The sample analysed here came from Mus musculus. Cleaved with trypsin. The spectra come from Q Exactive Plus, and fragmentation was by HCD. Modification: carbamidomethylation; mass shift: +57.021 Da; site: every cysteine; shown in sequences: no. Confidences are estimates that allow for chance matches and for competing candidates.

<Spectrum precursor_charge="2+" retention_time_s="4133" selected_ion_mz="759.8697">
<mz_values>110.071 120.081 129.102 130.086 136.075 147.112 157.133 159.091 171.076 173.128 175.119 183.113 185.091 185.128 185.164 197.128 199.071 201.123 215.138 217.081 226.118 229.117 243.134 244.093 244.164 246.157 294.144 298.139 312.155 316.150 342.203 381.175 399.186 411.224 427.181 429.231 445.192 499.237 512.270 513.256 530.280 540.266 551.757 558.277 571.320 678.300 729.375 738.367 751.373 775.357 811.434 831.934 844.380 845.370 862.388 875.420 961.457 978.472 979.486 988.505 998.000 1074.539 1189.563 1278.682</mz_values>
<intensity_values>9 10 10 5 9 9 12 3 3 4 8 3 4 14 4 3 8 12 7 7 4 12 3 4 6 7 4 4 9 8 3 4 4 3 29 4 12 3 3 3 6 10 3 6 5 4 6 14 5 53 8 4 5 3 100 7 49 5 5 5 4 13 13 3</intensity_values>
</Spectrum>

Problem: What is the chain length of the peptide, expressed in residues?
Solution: 14 residues in total.

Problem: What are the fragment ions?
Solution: 175.12 [y1], 246.16 [y2], 678.30 [y6], 775.36 [y7], 862.39 [y8], 961.46 [y9], 1074.54 [y10], 1189.56 [y11], 217.08 [b2], 445.19 [b4], 558.28 [b5], 844.38 [y8-H2O], 845.37 [y8-NH3], 199.07 [b2-H2O], 312.16 [b3-H2O], 427.18 [b4-H2O], 540.27 [b5-H2O], 530.28 [a5], 173.13 [internal-SL-CO], 183.11 [internal-SL-H2O], 185.09 [internal-SP], 201.12 [internal-SL], 229.12 [internal-LD], 298.14 [internal-SLD-H2O], 316.15 [internal-SLD], 342.20 [internal-LDL], 429.23 [internal-SLDL]

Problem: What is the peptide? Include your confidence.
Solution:
1. ESLDLVSPSSEEAR, 99%

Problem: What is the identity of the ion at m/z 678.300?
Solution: m/z 678.300, ion y6, the last 6 residues (SSEEAR), charge 1+.

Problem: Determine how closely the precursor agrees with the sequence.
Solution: With a calculated m/z of 759.8677, the error comes to +2.6 ppm.

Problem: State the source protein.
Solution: 1-phosphatidylinositol 4,5-bisphosphate phosphodiesterase eta-2 (Plch2, A2AP18), residues 205 to 218.

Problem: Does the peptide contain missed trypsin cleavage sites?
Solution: No, none.